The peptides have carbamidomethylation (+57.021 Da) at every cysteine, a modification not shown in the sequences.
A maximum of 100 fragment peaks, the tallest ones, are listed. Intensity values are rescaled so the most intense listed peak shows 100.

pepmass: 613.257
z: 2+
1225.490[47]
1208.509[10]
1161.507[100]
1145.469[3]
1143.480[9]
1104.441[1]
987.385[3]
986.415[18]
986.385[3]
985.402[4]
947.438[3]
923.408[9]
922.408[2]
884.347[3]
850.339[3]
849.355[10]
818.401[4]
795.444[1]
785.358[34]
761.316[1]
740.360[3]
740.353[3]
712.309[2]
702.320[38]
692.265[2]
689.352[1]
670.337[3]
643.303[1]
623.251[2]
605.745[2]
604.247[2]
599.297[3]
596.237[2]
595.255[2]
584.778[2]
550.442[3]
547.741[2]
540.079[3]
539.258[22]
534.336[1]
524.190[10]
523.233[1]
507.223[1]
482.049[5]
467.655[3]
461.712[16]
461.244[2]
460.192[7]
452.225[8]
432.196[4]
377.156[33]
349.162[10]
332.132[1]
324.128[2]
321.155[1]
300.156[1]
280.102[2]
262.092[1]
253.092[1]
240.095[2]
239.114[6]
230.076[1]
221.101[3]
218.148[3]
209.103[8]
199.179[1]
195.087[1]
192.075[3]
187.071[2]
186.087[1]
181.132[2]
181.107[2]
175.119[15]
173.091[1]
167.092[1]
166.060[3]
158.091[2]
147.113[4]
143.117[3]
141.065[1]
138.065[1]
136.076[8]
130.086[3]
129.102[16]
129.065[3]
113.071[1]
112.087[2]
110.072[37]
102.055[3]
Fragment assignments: 110.072 -> imm. H | 112.087 -> imm. R-NH3 | 136.076 -> imm. Y | 158.091 -> y1-NH3 | 175.119 -> y1 | 240.095 -> b2 | 321.155 -> y2-NH3 | 349.162 -> a3 | 377.156 -> b3 | 452.225 -> y4 | 460.192 -> b4-CH4SO | 524.190 -> b4 | 539.258 -> y5 | 604.247 -> prec-H2O++ | 702.320 -> y6 | 785.358 -> y7-CH4SO | 849.355 -> y7 | 986.415 -> y8
Candidates, best first: {"(-17.03)-QQHM(+15.99)YSGGYR": 0.99}
Mods: cyclisation to pyroglutamate on the N-terminus and oxidation on M4
Explained intensity: 42%
Measured neutral mass: 1224.499 Da

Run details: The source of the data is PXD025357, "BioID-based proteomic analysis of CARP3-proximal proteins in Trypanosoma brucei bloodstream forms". The material is from Trypanosoma brucei. Experimental condition: material: cells; time: bloodstream form. Enzymatic digestion was performed using trypsin. The experiment used Q Exactive as its mass spectrometer. Where isotope peaks gave a fragment's charge, it was converted to its singly charged m/z.